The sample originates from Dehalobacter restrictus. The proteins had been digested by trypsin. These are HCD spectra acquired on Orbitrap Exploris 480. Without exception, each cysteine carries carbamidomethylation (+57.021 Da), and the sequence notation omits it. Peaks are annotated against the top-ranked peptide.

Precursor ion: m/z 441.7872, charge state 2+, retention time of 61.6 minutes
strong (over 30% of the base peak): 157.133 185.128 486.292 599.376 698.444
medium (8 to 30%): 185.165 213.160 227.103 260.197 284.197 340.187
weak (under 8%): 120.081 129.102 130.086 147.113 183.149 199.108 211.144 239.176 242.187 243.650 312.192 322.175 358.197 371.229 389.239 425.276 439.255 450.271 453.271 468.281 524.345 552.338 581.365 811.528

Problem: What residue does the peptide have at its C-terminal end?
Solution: Lysine (K)

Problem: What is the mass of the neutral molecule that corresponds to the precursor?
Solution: 881.560 Da [(m/z − 1.00728) × 2].

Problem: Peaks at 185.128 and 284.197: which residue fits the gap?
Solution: A gap of 99.069 fits valine (V), residue mass 99.068.

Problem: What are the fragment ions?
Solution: [(147.11, "y1+ +K"), (260.20, "y2+ +L"), (389.24, "y3+ +E"), (486.29, "y4+ +P"), (243.65, "y4++"), (599.38, "y5+ +L"), (698.44, "y6+ +V"), (811.53, "y7+ +L"), (185.13, "b2+ +AL"), (284.20, "b3+ +V"), (129.10, "y1-H2O+"), (130.09, "y1-NH3+"), (242.19, "y2-H2O+"), (371.23, "y3-H2O+"), (468.28, "y4-H2O+"), (581.37, "y5-H2O+"), (157.13, "a2+"), (183.15, "int. LP-CO"), (185.17, "int. LV-CO"), (199.11, "int. PE-CO"), (211.14, "int. LP"), (213.16, "int. LV"), (227.10, "int. PE"), (322.18, "int. LPE-H2O"), (340.19, "int. LPE"), (439.26, "int. VLPE"), (453.27, "int. LPEL")]

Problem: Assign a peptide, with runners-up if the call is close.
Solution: ALVLPELK
Estimated confidence: 99%
Alternative assignments: none

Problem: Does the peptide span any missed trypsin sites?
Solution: No, none.

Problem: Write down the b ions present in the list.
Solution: b2 and b3.

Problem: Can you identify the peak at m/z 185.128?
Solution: m/z 185.128, ion b2+, the first 2 residues (AL), charge 1+.